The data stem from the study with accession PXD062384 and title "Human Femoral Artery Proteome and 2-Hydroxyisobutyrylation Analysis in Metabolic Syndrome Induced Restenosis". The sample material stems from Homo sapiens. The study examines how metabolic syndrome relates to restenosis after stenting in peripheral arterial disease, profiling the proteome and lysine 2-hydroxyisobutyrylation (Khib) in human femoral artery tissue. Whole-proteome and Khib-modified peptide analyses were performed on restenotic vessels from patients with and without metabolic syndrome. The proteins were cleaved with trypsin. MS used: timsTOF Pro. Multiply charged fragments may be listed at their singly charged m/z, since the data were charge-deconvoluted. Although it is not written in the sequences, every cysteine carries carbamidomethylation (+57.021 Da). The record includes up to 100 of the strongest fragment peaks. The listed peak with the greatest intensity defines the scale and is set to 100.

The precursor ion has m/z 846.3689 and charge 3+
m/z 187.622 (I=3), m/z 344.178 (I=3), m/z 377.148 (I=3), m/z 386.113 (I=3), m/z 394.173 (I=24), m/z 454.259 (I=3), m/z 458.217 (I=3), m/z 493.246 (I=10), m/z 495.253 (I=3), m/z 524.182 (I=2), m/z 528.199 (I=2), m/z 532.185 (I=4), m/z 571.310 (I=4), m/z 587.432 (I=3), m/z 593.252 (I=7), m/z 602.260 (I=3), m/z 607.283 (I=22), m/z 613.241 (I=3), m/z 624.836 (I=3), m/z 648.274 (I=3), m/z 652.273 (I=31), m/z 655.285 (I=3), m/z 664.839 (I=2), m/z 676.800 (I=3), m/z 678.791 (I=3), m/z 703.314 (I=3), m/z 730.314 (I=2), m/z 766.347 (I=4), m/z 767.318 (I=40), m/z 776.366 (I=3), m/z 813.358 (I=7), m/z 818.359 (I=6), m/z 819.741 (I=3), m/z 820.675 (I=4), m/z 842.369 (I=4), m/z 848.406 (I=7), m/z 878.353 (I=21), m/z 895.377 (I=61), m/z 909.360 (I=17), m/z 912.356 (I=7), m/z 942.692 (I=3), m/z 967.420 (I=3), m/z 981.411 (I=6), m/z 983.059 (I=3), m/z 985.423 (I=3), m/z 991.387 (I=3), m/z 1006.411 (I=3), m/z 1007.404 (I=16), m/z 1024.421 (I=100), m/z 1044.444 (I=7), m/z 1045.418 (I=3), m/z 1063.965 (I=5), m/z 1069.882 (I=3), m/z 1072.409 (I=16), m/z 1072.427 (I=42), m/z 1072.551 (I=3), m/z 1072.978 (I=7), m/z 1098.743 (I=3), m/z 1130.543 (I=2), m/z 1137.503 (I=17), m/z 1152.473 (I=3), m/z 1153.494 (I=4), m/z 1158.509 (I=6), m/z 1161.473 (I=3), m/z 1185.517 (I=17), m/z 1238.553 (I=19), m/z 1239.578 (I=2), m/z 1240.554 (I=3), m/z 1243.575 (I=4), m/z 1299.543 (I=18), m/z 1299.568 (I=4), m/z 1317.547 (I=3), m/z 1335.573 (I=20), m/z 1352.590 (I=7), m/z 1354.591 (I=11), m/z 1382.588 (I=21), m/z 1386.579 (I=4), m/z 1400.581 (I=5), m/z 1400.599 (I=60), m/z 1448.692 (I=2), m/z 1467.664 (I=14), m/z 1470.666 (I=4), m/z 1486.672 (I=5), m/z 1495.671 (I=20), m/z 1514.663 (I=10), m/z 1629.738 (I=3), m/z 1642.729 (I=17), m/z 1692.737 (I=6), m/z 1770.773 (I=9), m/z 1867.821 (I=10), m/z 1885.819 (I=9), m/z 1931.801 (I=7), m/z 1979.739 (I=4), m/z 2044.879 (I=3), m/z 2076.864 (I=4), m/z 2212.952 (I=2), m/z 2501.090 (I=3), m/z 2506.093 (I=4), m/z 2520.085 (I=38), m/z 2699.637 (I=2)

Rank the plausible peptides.
* KAYCEPCYINTLEQCNVCSK (0.99)

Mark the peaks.
1024.421 y8, 895.377 y7, 1400.599 b11, 1072.427 b8, 767.318 y6, 652.273 b5, 394.173 y3, 607.283 y5, 1382.588 b11-H2O, 878.353 y7-NH3, 1495.671 b12-H2O, 1335.573 y11-NH3, 1238.553 y10, 1299.543 b10, 1137.503 y9, 1185.517 b9, 1642.729 b13, 909.360 b7, 1007.404 y8-NH3, 493.246 y4, 1867.821 y15-H2O, 1885.819 y15, 1770.773 b14, 593.252 b9^2+, 1352.590 y11, 813.358 b13-NH3^2+, 1063.965 b17-NH3^2+, 532.185 internal EQCN, 2044.879 b16, 1006.411 y8-H2O, 676.800 y11^2+, 1152.473 b18^2+, 377.148 y3-NH3, 528.199 b8-NH3^2+, 524.182 internal AYCE

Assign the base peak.
For m/z 1024.421, the assignment is y8: the last 8 residues (EQCNVCSK), charge 1+.

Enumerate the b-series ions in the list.
b5, b7, b8, b9, b10, b11, b13, b14, b16 and b18.

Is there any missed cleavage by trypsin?
No cut occurred after K1, so the count is 1.

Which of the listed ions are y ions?
y3, y4, y5, y6, y7, y8, y9, y10, y11 and y15.